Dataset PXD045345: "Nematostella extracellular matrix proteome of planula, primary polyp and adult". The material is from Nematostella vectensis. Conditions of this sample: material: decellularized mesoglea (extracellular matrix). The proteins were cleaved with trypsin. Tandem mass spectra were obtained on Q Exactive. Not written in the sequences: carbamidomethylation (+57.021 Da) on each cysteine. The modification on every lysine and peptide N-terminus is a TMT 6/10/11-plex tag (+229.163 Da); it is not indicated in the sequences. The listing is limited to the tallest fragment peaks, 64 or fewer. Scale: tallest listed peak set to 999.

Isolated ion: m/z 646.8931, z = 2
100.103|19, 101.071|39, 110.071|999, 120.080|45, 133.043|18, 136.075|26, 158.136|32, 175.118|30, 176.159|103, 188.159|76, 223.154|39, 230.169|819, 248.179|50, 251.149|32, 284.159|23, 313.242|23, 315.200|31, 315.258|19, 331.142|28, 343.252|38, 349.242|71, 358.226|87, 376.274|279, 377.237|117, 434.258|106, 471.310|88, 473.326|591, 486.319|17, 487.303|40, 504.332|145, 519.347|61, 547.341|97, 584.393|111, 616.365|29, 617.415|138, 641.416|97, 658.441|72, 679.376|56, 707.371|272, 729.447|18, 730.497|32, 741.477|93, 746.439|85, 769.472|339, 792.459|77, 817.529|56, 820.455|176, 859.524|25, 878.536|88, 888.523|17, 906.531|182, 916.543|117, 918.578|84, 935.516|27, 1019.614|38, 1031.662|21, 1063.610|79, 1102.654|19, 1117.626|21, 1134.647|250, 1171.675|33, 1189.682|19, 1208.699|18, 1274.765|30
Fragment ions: 120.080 is immonium F, 133.043 is immonium C(cam), 230.169 is whole tag, 331.142 is GLC internal, 349.242 is a1, 376.274 is y1, 377.237 is b1, 434.258 is b2, 473.326 is y2, 519.347 is a3, 547.341 is b3, 679.376 is a4, 707.371 is b4, 746.439 is y4, 792.459 is a5, 820.455 is b5, 859.524 is y5, 916.543 is y6
Likeliest peptide: FGLCLPK
Estimated probability: 99%
Other contenders: none found
Formula: C55[13C]8H103N11[15N]2O13S | Precursor error: -0.9 ppm | Share of listed intensity explained: 44% | Cleavages seen: 6 of 6 | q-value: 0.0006 | Protein match: EF-hand domain-containing protein (NEMVEDRAFT_v1g184535, A7S1I1) | Taxon: Nematostella vectensis | Precursor neutral mass: 1291.772 Da | Residues the ladder does not order: none